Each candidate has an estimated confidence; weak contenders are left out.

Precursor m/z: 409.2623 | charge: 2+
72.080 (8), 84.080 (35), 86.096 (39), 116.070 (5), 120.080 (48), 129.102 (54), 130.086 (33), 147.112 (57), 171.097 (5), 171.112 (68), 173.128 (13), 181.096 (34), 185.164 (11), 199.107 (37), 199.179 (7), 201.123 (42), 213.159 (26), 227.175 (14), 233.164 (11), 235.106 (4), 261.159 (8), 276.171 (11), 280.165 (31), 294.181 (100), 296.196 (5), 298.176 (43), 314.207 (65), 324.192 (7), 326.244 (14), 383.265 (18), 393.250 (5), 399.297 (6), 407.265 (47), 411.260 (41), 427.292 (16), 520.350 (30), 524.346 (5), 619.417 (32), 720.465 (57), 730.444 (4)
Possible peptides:
1) PIISLFK	45%
2) SPLILFK	10%
3) SPILLFK	10%
4) PSLILFK	5%
Fragment matches, taking the likeliest candidate: 84.080 (immonium K-17), 86.096 (immonium L/I), 120.080 (immonium F), 129.102 (y1-18), 130.086 (y1-17), 147.112 (y1), 276.171 (y2-18), 294.181 (y2), 296.196 (int IIS-18), 314.207 (int IIS), 383.265 (a4), 393.250 (b4-18), 407.265 (y3), 411.260 (b4), 427.292 (int IISL), 524.346 (b5), 720.465 (y6)

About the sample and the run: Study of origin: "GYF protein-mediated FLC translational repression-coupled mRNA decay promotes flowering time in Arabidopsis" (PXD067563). Sample source (organism): Arabidopsis thaliana. Sample conditions: material: seedlings; time: 1 week old; genotype: wild type; treatment: GFP-Trap pull-down; extract: GFP-Trap immunoprecipitate, on-bead digest. The peptides result from digestion with trypsin. Which instrument and fragmentation? Orbitrap Eclipse and HCD.